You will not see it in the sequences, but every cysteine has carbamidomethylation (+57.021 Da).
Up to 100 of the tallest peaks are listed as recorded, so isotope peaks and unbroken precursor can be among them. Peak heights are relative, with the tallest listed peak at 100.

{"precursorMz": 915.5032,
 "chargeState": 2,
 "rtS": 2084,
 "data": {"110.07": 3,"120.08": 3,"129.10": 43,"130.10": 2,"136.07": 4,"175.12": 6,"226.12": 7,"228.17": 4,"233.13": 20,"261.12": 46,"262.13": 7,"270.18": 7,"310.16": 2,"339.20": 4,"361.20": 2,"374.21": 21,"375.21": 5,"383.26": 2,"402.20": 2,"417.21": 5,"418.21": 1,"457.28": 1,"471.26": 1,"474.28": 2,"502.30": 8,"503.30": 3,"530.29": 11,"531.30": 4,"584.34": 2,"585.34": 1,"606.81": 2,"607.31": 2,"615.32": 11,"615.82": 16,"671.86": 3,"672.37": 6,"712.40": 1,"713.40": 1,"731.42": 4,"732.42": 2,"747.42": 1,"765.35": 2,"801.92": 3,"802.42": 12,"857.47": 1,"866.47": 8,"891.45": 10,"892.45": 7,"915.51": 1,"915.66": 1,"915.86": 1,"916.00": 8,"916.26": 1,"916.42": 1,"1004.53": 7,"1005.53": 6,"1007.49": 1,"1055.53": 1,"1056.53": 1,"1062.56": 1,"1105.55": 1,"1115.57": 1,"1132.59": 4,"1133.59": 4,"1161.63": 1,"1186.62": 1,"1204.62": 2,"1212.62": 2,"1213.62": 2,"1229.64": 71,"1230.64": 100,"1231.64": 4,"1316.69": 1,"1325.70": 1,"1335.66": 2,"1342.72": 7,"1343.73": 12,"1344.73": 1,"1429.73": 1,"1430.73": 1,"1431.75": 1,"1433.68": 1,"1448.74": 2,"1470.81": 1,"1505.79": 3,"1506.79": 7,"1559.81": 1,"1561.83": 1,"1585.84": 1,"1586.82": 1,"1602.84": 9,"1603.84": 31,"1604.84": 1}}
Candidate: VKPYLPQICGTVLWR (98%)
Elemental formula: C86H136N22O20S
Calculated mass: 1829.0022 Da
Matched intensity: 55%
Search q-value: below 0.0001
Protein match: Splicing factor 3B subunit 1 (SF3B1, O75533)
Residues: 925-939
Protein's organism: Homo sapiens
Observed mass: 1828.992 Da
Stretches of unproven order: V1-K2, G10-V12
Identified fragments: 136.07 (Imm-Y); 175.12 (y1); 228.17 (b2); 339.20 (internal LPQ); 361.20 (y2); 374.21 (internal PYL); 375.21 (internal PYL isotope); 471.26 (b4-NH3); 474.28 (y3); 502.30 (internal KPYL); 503.30 (internal KPYL isotope); 584.34 (b5-NH3); 585.34 (b5-NH3 isotope); 606.81 (y10-NH3^2); 607.31 (y10-NH3^2 isotope); 615.32 (y10^2); 615.82 (y10^2 isotope); 671.86 (y11^2); 712.40 (internal PYLPQI); 713.40 (internal PYLPQI isotope); 731.42 (y6); 732.42 (y6 isotope); 801.92 (y13^2); 891.45 (y7); 892.45 (y7 isotope); 1004.53 (y8); 1005.53 (y8 isotope); 1115.57 (y9-NH3); 1132.59 (y9); 1133.59 (y9 isotope); 1212.62 (y10-NH3); 1213.62 (y10-NH3 isotope); 1229.64 (y10); 1230.64 (y10 isotope); 1231.64 (y10 2nd isotope); 1325.70 (y11-NH3); 1342.72 (y11); 1505.79 (y12); 1602.84 (y13)

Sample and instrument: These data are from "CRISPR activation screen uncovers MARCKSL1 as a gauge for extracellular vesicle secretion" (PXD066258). Sample organism: Homo sapiens. Peptides were generated by digestion with trypsin. Fragmentation method: HCD.